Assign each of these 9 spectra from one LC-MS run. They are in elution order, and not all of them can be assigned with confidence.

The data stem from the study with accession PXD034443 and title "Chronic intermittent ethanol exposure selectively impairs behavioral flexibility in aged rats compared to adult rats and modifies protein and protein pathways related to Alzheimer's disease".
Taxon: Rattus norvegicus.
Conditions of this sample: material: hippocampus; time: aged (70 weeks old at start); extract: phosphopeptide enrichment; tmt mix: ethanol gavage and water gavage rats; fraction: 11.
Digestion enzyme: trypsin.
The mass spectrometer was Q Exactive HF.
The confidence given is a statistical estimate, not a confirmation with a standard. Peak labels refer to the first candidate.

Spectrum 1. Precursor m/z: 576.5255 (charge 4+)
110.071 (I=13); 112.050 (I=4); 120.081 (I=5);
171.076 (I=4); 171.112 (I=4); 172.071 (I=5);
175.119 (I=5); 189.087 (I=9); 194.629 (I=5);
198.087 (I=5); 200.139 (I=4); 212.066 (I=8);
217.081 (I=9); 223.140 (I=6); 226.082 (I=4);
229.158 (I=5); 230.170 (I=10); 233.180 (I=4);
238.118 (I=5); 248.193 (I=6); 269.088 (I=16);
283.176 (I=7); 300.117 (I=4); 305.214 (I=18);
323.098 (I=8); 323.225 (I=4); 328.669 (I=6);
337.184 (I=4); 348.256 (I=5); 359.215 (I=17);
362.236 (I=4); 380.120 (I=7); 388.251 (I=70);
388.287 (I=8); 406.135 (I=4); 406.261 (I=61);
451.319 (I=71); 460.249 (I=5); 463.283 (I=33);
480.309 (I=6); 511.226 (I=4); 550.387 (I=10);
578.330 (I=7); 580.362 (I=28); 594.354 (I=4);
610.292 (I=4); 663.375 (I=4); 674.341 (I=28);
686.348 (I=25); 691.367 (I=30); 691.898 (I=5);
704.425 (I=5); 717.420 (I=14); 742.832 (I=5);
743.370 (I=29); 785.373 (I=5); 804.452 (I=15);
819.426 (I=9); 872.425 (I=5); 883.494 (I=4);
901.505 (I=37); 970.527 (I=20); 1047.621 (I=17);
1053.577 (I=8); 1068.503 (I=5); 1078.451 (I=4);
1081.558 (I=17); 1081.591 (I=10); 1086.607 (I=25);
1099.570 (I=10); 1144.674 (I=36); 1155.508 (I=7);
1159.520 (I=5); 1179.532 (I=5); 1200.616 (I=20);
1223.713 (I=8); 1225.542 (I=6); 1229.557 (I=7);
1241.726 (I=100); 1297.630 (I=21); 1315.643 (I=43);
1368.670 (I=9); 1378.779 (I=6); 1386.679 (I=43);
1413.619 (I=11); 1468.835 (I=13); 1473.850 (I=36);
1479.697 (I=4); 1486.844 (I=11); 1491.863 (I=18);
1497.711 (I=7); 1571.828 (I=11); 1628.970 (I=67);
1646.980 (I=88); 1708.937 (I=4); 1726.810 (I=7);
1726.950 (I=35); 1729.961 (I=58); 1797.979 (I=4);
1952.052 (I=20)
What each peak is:
m/z 451.319: y1 +K[+304.2071]
m/z 580.362: y2 +E
m/z 717.420: y3 +H
m/z 359.215: y3^2+
m/z 804.452: y4 +S
m/z 901.505: y5 +P
m/z 1068.503: y6 +S[+79.9663]
m/z 1413.619: y9 +DTE
m/z 742.832: y10^2+ +A
m/z 406.261: b1 +[+304.2071]-T
m/z 463.283: b2 +G
m/z 691.367: b4 +NN
m/z 819.426: b5 +Q
m/z 883.494: y5-H2O
m/z 970.527: y6-H3PO4
m/z 1099.570: y7-H3PO4
m/z 1179.532: y7-H2O
m/z 1200.616: y8-H3PO4
m/z 1315.643: y9-H3PO4
m/z 1386.679: y10-H3PO4
m/z 674.341: b4-NH3
m/z 663.375: a4
m/z 110.071: imm(H)
m/z 305.214: intact tag
Plausible peptides:
* [+304.2071]-TGNNQADTES[+79.9663]PSHEK[+304.2071] (very strong)
Modified residues: a TMTpro tag on the N-terminus, phosphorylation on S10 and a TMTpro tag on K15
Calculated monoisotopic mass: 2302.0724 Da
From protein: Voltage-dependent L-type calcium channel subunit alpha-1C (Cacna1c, P22002)
Location: 1762-1776

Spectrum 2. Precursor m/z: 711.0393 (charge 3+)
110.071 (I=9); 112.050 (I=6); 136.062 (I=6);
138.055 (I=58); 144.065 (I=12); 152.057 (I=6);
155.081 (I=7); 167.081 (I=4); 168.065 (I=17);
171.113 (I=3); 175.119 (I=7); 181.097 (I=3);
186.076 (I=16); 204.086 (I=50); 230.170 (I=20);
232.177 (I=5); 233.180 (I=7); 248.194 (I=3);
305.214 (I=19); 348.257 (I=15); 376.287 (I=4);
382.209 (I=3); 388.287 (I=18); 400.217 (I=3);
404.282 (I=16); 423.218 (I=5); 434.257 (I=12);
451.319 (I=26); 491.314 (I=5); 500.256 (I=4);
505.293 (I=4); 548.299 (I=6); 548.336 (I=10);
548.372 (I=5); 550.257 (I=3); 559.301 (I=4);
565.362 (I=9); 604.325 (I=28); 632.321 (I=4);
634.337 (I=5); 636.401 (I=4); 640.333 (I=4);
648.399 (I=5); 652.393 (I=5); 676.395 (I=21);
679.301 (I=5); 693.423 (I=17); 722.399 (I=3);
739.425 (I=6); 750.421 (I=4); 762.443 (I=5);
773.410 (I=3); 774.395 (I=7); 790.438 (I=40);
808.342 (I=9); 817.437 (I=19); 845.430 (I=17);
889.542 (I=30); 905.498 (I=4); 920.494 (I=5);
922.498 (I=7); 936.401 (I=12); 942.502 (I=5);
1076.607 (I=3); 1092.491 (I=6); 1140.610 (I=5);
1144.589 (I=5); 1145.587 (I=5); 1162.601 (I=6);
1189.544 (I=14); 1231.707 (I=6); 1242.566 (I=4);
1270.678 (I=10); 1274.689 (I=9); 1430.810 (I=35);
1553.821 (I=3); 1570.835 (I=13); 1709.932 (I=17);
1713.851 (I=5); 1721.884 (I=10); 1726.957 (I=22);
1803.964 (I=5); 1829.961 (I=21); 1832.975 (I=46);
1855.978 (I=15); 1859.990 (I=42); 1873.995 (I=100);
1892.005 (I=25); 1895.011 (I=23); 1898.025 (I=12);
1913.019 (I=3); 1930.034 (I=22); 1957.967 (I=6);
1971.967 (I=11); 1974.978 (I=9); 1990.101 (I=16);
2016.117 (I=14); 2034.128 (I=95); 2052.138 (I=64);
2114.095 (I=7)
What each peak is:
m/z 451.319: y1 +K[+304.2071]
m/z 636.401: y3 +GQ
m/z 693.423: y4 +G
m/z 889.542: y6 +PV
m/z 1231.707: y9 +RGE
m/z 434.257: b1 +[+304.2071]-E
m/z 1242.566: b8
m/z 676.395: y4-NH3
m/z 604.325: b3-H3PO4
m/z 1144.589: b8-H3PO4
m/z 305.214: intact tag
m/z 1145.587: b8-H3PO4 13C
Plausible peptides:
* [+304.2071]-ETS[+79.9663]PTRGEPVGGQK[+304.2071] (moderate)
* [+304.2071]-ET[+79.9663]SPTRGEPVGGQK[+304.2071] (very weak)

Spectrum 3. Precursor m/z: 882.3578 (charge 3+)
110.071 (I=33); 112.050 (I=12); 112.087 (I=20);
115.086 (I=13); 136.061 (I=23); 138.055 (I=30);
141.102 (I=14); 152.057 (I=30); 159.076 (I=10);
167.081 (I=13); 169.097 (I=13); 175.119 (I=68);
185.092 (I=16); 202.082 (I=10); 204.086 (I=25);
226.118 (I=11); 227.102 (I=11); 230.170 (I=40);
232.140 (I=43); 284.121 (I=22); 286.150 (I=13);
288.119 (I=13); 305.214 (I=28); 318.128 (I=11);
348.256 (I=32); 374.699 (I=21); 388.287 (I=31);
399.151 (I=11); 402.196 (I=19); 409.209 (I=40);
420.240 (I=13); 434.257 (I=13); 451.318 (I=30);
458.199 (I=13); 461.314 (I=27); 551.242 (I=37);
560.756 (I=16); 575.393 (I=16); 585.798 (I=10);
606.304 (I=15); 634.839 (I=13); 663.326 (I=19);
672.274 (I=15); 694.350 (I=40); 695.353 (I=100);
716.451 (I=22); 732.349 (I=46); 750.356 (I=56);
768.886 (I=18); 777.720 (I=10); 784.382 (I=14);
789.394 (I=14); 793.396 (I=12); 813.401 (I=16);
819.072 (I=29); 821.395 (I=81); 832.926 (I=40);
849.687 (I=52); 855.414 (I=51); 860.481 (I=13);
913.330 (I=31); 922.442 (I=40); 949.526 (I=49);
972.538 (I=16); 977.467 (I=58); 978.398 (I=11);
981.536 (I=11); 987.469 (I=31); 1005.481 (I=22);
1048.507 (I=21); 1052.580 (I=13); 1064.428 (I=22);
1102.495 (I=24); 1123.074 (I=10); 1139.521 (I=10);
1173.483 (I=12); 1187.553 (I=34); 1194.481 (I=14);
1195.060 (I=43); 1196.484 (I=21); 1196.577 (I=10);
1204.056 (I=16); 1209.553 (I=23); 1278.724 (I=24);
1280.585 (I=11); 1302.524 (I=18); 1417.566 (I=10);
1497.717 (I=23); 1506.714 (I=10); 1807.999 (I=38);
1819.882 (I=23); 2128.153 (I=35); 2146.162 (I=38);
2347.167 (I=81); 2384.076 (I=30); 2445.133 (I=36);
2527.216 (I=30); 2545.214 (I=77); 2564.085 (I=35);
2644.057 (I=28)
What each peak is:
m/z 175.119: y1 +R
m/z 551.242: y5
m/z 913.330: y8 +SC[+57.0215]D
m/z 1173.483: y10 +FL
m/z 1302.524: y11 +E
m/z 420.240: b1 +[+304.2071]-D
m/z 374.699: b4^2+ +GDR
m/z 458.199: b5^2+ +S[+79.9663]
m/z 672.274: b9^2+
m/z 978.398: y17-H3PO4^2+
m/z 1064.428: y19-H3PO4^2+
m/z 409.209: b5-H3PO4^2+
m/z 112.087: imm(R-NH3)
m/z 305.214: intact tag
Plausible peptides:
* [+304.2071]-DGDRS[+79.9663]PSEDEFLSC[+57.0215]DSSSDR (strong)
Modified residues: a TMTpro tag on the N-terminus, phosphorylation on S5 and carbamidomethylation on C14
Calculated monoisotopic mass: 2644.0557 Da
From protein: Ubiquitin carboxyl-terminal hydrolase (Usp20, A6JU13)
Location: 274-293

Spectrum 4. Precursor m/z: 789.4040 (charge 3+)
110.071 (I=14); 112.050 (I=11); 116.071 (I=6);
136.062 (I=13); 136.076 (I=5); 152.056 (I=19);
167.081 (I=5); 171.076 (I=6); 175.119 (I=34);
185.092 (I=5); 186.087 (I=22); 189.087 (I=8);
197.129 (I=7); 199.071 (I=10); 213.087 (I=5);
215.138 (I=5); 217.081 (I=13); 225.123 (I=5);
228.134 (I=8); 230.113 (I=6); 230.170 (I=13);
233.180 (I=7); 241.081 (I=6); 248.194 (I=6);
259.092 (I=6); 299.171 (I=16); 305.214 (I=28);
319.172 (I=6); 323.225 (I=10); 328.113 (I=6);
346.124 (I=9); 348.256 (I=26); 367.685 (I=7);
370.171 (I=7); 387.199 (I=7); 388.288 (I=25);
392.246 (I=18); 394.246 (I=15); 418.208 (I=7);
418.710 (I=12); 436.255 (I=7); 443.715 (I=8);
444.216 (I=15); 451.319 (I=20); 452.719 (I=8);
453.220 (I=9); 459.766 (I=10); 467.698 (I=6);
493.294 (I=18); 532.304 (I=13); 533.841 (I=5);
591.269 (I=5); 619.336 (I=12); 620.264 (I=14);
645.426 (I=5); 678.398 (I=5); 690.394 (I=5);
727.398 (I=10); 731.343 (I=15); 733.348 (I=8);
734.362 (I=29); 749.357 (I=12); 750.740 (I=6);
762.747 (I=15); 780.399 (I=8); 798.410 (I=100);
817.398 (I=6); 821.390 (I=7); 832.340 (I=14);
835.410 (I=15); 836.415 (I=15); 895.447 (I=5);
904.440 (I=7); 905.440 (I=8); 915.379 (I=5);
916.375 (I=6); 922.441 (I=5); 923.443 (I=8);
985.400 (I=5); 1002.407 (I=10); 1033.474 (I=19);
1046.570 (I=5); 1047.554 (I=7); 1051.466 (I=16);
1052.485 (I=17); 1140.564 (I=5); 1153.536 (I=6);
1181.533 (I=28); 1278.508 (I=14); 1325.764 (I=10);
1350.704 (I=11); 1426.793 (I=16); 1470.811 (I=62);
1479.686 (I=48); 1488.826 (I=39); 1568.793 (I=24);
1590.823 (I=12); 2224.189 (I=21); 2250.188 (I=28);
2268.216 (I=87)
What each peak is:
m/z 175.119: y1 +R
m/z 387.199: y3 +PD
m/z 798.410: y7
m/z 1140.564: y10 +LND
m/z 1350.704: y12 +PL
m/z 1568.793: b10
m/z 370.171: y3-NH3
m/z 780.399: y7-H2O
m/z 394.246: b4-H3PO4^2+
m/z 459.766: b5-H3PO4^2+
m/z 678.398: b9-H3PO4^2+
m/z 1470.811: b10-H3PO4
m/z 1047.554: b16-H3PO4^2+
m/z 305.214: intact tag
Plausible peptides:
* [+304.2071]-RRTS[+79.9663]MPLLNDPQSVPDR (strong)
Modified residues: a TMTpro tag on the N-terminus and phosphorylation on S4
Calculated monoisotopic mass: 2365.1898 Da

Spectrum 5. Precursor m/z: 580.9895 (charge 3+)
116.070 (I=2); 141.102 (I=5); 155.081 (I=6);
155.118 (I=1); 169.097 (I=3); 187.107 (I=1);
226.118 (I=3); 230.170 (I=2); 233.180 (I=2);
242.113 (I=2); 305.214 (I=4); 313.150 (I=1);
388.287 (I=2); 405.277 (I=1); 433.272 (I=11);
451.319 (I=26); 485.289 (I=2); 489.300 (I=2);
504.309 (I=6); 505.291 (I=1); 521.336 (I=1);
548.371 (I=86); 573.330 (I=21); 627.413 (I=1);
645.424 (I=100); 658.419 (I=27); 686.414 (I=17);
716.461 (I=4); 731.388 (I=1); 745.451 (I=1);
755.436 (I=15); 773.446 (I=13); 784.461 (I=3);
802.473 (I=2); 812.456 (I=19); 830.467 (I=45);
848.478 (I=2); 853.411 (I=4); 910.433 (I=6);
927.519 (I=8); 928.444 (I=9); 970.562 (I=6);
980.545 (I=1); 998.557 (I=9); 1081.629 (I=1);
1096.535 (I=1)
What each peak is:
m/z 451.319: y1 +K[+304.2071]
m/z 548.371: y2 +P
m/z 645.424: y3 +P
m/z 716.461: y4 +A
m/z 433.272: b1 +[+304.2071]-Q
m/z 504.309: b2 +A
m/z 928.444: b6
m/z 1096.535: b8 +PA
m/z 627.413: y3-H2O
m/z 573.330: b3-H3PO4
m/z 686.414: b4-H3PO4
m/z 773.446: b5-H3PO4
m/z 853.411: b5-H2O
m/z 830.467: b6-H3PO4
m/z 910.433: b6-H2O
m/z 927.519: b7-H3PO4
m/z 998.557: b8-H3PO4
m/z 405.277: a1
m/z 141.102: internal-PA-CO
m/z 155.081: internal-GP
m/z 169.097: internal-PA
m/z 226.118: internal-GPA
m/z 242.113: internal-SGP
m/z 313.150: internal-SGPA
m/z 305.214: intact tag
Plausible peptides:
* [+304.2071]-QAS[+79.9663]ISGPAPPK[+304.2071] (very strong)
Modified residues: a TMTpro tag on the N-terminus, phosphorylation on S3 and a TMTpro tag on K11
Calculated monoisotopic mass: 1739.9468 Da

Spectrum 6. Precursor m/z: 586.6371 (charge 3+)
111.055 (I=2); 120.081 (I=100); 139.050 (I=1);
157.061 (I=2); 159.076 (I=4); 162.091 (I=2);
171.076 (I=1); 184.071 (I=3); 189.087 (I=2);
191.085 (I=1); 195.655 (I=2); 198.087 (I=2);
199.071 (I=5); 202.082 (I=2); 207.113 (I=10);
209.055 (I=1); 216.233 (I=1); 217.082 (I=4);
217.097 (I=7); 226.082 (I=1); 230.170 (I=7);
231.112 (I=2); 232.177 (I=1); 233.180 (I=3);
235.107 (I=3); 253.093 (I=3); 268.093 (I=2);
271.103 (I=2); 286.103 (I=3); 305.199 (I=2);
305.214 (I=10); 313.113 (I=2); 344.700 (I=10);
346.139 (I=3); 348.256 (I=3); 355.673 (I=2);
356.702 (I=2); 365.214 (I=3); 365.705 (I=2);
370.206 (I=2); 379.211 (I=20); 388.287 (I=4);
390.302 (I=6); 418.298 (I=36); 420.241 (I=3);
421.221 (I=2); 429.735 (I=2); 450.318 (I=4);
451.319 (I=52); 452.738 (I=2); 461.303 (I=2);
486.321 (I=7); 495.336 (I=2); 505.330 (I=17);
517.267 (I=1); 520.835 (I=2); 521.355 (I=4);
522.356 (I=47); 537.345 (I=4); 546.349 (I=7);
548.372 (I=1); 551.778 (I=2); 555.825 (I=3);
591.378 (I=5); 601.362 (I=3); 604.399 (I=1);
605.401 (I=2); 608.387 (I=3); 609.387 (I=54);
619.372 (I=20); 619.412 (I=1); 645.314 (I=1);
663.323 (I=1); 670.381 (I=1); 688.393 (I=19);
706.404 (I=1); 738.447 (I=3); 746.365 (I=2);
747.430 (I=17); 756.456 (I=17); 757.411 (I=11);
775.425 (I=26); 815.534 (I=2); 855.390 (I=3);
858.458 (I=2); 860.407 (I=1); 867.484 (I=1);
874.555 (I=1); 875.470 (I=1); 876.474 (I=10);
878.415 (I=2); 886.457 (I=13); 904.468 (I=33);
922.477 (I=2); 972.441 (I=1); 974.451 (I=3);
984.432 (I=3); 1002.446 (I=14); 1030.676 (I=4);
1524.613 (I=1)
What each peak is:
m/z 451.319: y1 +K[+304.2071]
m/z 522.356: y2 +A
m/z 609.387: y3 +S
m/z 305.199: y3^2+
m/z 756.456: y4 +F
m/z 418.298: b1 +[+304.2071]-I
m/z 505.330: b2 +S
m/z 619.372: b3 +N
m/z 1002.446: b6 +S[+79.9663]SE
m/z 738.447: y4-H2O
m/z 867.484: y5-H2O
m/z 601.362: b3-H2O
m/z 688.393: b4-H3PO4
m/z 775.425: b5-H3PO4
m/z 855.390: b5-H2O
m/z 904.468: b6-H3PO4
m/z 984.432: b6-H2O
m/z 390.302: a1
m/z 591.378: a3
m/z 974.451: a6
m/z 159.076: internal-SA
m/z 184.071: internal-SN-H2O
m/z 189.087: internal-SE-CO
m/z 199.071: internal-SE-H2O
m/z 202.082: internal-SN
m/z 207.113: internal-FS-CO
m/z 217.082: internal-SE
m/z 217.097: internal-FS-H2O
m/z 235.107: internal-FS
m/z 120.081: imm(F)
m/z 305.214: intact tag
Plausible peptides:
* [+304.2071]-ISNS[+79.9663]SEFSAK[+304.2071] (moderate)
* [+304.2071]-ISNSS[+79.9663]EFSAK[+304.2071] (very weak)
From protein: Pleckstrin and Sec7 domain containing 3 (Psd3, D4A404)
Location: 41-50

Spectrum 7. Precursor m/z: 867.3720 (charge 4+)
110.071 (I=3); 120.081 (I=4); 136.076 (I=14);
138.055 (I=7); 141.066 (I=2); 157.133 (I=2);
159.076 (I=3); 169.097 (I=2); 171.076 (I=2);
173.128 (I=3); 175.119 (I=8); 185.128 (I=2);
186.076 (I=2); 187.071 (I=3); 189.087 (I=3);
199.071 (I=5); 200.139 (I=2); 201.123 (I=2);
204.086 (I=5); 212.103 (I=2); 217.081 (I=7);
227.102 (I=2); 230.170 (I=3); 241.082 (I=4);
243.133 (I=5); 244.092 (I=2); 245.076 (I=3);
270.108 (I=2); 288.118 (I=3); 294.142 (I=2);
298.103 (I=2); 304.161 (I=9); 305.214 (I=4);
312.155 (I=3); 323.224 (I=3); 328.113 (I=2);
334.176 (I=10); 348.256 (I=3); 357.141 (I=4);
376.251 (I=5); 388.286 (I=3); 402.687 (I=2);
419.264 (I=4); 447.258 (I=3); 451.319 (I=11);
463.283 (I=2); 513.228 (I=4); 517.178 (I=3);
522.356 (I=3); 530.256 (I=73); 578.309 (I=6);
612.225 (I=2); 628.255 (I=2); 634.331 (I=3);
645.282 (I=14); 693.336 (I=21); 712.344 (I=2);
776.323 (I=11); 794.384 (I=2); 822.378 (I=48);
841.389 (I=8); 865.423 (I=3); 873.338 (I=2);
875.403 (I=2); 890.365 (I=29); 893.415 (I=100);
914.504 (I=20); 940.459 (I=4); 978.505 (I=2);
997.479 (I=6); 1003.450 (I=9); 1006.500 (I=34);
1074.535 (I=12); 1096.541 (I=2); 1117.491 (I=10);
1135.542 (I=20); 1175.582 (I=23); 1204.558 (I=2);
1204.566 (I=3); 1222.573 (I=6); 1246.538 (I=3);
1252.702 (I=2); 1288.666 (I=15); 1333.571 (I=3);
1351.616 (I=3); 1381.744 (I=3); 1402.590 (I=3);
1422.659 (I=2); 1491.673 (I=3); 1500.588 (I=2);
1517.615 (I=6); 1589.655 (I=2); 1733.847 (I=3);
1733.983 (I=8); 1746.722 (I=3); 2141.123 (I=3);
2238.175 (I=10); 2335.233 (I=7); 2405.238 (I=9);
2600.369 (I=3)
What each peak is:
m/z 175.119: y1 +R
m/z 304.161: y2 +E
m/z 530.256: y4 +PE
m/z 645.282: y5 +D
m/z 776.323: y6 +M
m/z 890.365: y7 +N
m/z 1003.450: y8 +L
m/z 1117.491: y9 +N
m/z 1246.538: y10 +E
m/z 1333.571: y11 +S
m/z 376.251: b1 +[+304.2071]-A
m/z 463.283: b2 +S
m/z 578.309: b3 +D
m/z 693.336: b4 +D
m/z 822.378: b5 +E
m/z 893.415: b6 +A
m/z 1006.500: b7 +L
m/z 1135.542: b8 +E
m/z 1222.573: b9 +S
m/z 1351.616: b10 +E
m/z 1422.659: b11 +A
m/z 513.228: y4-NH3
m/z 628.255: y5-NH3
m/z 873.338: y7-NH3
m/z 1402.590: y12-H3PO4
m/z 1517.615: y13-H3PO4
m/z 1746.722: y16-H3PO4
m/z 875.403: b6-H2O
m/z 1204.566: b9-H2O
m/z 1491.673: b12-H2O
m/z 348.256: a1
m/z 794.384: a5
m/z 865.423: a6
m/z 978.505: a7
m/z 141.066: internal-AS-H2O
m/z 157.133: internal-AL-CO
m/z 159.076: internal-AS
m/z 173.128: internal-SI-CO
m/z 185.128: internal-AL
m/z 187.071: internal-AD
m/z 189.087: internal-ES-CO
m/z 199.071: internal-ES-H2O
m/z 201.123: internal-SI
m/z 217.081: internal-ES
m/z 227.102: internal-PE
m/z 243.133: internal-LE
m/z 244.092: internal-EN
m/z 245.076: internal-DE
m/z 270.108: internal-SEA-H2O
m/z 288.118: internal-SEA
m/z 305.214: intact tag
Plausible peptides:
* [+304.2071]-ASDDEALESEASIGTADS[+79.9663]SENLNMDPEER (weak)
* [+304.2071]-ASDDEALESEAS[+79.9663]IGTADSSENLNMDPEER (weak)
* [+304.2071]-ASDDEALESEASIGT[+79.9663]ADSSENLNMDPEER (very weak)
From protein: Unconventional myosin-IXa (Myo9a, Q9Z1N3)
Location: 2447-2475

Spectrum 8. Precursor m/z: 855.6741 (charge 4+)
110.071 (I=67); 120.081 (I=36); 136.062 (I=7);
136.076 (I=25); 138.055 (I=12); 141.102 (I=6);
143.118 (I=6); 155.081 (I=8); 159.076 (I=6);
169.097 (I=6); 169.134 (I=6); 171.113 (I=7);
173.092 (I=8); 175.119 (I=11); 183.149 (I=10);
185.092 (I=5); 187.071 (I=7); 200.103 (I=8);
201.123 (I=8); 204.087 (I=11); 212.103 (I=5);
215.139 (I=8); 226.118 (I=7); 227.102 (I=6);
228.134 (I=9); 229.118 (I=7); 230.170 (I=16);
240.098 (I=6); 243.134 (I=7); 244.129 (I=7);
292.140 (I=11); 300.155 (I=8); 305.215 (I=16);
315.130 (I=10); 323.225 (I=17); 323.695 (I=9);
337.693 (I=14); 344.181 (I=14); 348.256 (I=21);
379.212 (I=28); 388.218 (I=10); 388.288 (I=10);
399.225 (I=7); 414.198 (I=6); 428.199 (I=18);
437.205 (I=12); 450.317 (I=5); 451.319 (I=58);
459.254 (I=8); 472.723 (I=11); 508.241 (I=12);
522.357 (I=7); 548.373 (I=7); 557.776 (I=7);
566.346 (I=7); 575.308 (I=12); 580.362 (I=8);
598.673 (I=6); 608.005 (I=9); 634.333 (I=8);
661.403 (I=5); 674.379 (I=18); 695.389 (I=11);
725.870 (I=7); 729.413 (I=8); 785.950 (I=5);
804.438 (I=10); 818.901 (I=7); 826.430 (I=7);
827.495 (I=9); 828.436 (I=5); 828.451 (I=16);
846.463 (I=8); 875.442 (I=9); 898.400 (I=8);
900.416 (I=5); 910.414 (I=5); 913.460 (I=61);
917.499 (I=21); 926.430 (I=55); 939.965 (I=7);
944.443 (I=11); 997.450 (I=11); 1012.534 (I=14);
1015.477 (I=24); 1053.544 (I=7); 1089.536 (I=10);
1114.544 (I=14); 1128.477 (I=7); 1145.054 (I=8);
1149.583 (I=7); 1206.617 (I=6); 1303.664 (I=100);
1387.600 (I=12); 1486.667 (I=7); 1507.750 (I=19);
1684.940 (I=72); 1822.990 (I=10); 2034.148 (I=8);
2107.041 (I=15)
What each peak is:
m/z 451.319: y1 +K[+304.2071]
m/z 566.346: y2 +D
m/z 695.389: y3 +E
m/z 826.430: y4 +M
m/z 913.460: y5 +S
m/z 1012.534: y6 +V
m/z 1149.583: y7 +H
m/z 1206.617: y8 +G
m/z 1303.664: y9 +P
m/z 725.870: y10^2+ +F
m/z 1507.750: y11 +G
m/z 818.901: y12^2+ +E
m/z 875.442: y13^2+ +L
m/z 939.965: y14^2+ +E
m/z 2107.041: y16 +DL
m/z 1089.536: y17^2+ +A
m/z 944.443: b6
m/z 1015.477: b7 +A
m/z 1114.544: b8 +V
m/z 1145.054: y18-NH3^2+
m/z 674.379: b4-H3PO4
m/z 846.463: b6-H3PO4
m/z 926.430: b6-H2O
m/z 917.499: b7-H3PO4
m/z 143.118: internal-AV-CO
m/z 155.081: internal-PG
m/z 159.076: internal-AD-CO
m/z 171.113: internal-AV
m/z 173.092: internal-TA
m/z 187.071: internal-AD
m/z 200.103: internal-QA
m/z 201.123: internal-VT
m/z 215.139: internal-LE-CO
m/z 226.118: internal-TAA-H2O
m/z 228.134: internal-VQ
m/z 229.118: internal-DL
m/z 243.134: internal-LE
m/z 244.129: internal-TAA
m/z 292.140: internal-PGH
m/z 300.155: internal-ADL
m/z 315.130: internal-QAD
m/z 414.198: internal-VQAD
m/z 110.071: imm(H)
m/z 120.081: imm(F)
m/z 305.215: intact tag
Plausible peptides:
* [+304.2071]-SNS[+79.9663]VTAAVQADLELEGFPGHVSMEDK[+304.2071] (moderate)
* [+304.2071]-S[+79.9663]NSVTAAVQADLELEGFPGHVSMEDK[+304.2071] (very weak)
From protein: Disks large-associated protein 2 (Dlgap2, P97837)
Location: 774-799

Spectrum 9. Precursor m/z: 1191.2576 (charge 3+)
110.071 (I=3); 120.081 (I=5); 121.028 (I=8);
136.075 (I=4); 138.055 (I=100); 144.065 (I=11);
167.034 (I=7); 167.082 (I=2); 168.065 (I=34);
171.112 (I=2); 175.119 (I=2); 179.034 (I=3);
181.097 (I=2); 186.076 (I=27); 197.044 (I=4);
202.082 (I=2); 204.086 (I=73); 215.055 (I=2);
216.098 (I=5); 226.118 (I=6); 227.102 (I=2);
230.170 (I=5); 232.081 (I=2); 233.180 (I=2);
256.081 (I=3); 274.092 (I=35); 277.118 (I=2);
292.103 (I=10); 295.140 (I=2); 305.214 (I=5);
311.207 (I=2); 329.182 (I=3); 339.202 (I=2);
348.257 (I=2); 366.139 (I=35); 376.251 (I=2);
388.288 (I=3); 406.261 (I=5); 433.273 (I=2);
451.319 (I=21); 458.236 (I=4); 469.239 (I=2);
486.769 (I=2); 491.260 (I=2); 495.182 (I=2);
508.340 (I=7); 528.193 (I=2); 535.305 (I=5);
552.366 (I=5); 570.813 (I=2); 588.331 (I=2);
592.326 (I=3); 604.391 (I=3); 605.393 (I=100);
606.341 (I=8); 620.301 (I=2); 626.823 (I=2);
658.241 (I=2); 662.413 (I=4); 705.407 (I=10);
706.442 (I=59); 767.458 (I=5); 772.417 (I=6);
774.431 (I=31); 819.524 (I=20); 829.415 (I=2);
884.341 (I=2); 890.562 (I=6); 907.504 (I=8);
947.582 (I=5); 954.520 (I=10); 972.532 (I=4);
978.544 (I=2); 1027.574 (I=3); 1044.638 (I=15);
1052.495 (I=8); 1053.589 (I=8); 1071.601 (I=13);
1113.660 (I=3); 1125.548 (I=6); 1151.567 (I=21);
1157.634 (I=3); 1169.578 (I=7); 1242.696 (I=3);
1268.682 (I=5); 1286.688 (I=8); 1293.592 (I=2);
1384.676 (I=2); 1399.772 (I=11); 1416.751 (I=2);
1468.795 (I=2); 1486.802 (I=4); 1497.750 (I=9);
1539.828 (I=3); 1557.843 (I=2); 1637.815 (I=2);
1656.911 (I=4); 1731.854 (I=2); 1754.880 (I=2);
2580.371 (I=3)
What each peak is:
m/z 451.319: y1 +K[+304.2071]
m/z 508.340: y2 +G
m/z 605.393: y3 +P
m/z 706.442: y4 +T
m/z 819.524: y5 +I
m/z 890.562: y6 +A
m/z 947.582: y7 +G
m/z 1044.638: y8 +P
m/z 406.261: b1 +[+304.2071]-T
m/z 535.305: b2 +E
m/z 606.341: b3 +A
m/z 705.407: b4 +V
m/z 1169.578: b8
m/z 1384.676: b10 +SQ
m/z 1497.750: b11 +L
m/z 1754.880: b14 +SAV
m/z 1113.660: y9-H3PO4
m/z 1242.696: y10-H3PO4
m/z 588.331: b3-H2O
m/z 774.431: b5-H3PO4
m/z 972.532: b7-H3PO4
m/z 1052.495: b7-H2O
m/z 1071.601: b8-H3PO4
m/z 1151.567: b8-H2O
m/z 1286.688: b10-H3PO4
m/z 1399.772: b11-H3PO4
m/z 1486.802: b12-H3PO4
m/z 1557.843: b13-H3PO4
m/z 1637.815: b13-H2O
m/z 1656.911: b14-H3PO4
m/z 171.112: internal-AV
m/z 202.082: internal-NS
m/z 216.098: internal-SQ
m/z 226.118: internal-PGA
m/z 277.118: internal-FE
m/z 329.182: internal-SQL
m/z 339.202: internal-PGAI
m/z 120.081: imm(F)
m/z 305.214: intact tag
Plausible peptides:
* [+304.2071]-TEAVS[+79.9663]PTVSQLSAVFENSES[+79.9663]PGAITPGK[+304.2071] (strong)
* [+304.2071]-TEAVS[+79.9663]PTVSQLSAVFENS[+79.9663]ESPGAITPGK[+304.2071] (very weak)
Modified residues: a TMTpro tag on the N-terminus, phosphorylation on S5, phosphorylation on S20 and a TMTpro tag on K28
Calculated monoisotopic mass: 3570.7393 Da
From protein: Neurabin-1 (Ppp1r9a, O35867)
Location: 195-222